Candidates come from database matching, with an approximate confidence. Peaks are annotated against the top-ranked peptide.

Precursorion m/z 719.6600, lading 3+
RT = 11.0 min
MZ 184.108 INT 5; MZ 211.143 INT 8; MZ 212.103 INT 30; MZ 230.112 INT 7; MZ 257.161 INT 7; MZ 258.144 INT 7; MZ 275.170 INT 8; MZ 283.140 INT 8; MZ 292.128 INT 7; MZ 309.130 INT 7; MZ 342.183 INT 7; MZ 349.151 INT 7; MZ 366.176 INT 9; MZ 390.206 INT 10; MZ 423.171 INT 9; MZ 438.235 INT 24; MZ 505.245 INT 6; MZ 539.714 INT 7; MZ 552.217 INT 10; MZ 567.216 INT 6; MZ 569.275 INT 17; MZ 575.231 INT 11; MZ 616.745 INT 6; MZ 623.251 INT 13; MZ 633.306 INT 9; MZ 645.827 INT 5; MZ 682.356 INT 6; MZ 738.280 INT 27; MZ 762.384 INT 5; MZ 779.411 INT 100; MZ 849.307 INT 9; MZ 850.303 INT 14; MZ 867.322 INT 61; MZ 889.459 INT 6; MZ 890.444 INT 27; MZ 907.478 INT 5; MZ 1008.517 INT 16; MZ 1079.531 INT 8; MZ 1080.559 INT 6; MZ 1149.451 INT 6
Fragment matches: y2 = 275.170, y3 = 438.235, y4 = 569.275, y5 = 682.356, y6 = 779.411, y6++ = 390.206, y7 = 907.478, y8 = 1008.517, y11++ = 645.827, b3 = 309.130, b4 = 423.171, b5 = 552.217, b6 = 623.251, b7 = 738.280, b8 = 867.322, b10++ = 539.714, b11 = 1149.451, b11++ = 575.231, y2-H2O = 257.161, y2-NH3 = 258.144, y6-NH3 = 762.384, y7-NH3 = 890.444, b8-H2O = 849.307, b8-NH3 = 850.303, b12-H2O++ = 616.745, int PN-CO = 184.108, int PL = 211.143, int PN = 212.103, int TQ = 230.112, int PNA = 283.140, int YQ = 292.128, int PLM = 342.183, int PLMY = 505.245, int PLMYQ = 633.306
Matches:
* NGHNEADEPNATQPLMYQK, probability 99%
Modifications: none
Precursor mass error: -0.5 ppm
Matched intensity: 92%
Bonds covered: 14 of 18
Observed mass: 2155.958 Da

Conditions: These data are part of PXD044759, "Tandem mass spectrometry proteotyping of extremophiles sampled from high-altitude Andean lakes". The sample: organism: unclassified Chromatiaceae bacterium; strain: isolate SS13; material: cells. Enzymatic digestion was performed using trypsin. These spectra were measured on Q Exactive HF.